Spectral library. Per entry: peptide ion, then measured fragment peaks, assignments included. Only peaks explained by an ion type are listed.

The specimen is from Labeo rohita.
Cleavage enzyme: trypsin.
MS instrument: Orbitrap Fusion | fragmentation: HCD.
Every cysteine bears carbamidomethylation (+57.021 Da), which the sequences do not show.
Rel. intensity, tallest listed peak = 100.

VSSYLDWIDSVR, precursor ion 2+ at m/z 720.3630
-----
| 136.075 | 29 | [immonium Y]
| 159.090 | 30 | [immonium W]
| 159.112 | 16 | [a2]
| 256.128 | 23 | [b3-H2O]
| 361.217 | 24 | [y3]
| 589.328 | 24 | [y5]
| 775.409 | 50 | [y6]
| 890.427 | 100 | [y7]
| 1003.507 | 85 | [y8]
| 1166.570 | 26 | [y9]
| 1253.602 | 23 | [y10]
| 1340.623 | 30 | [y11]
-----
ID confidence: 0.99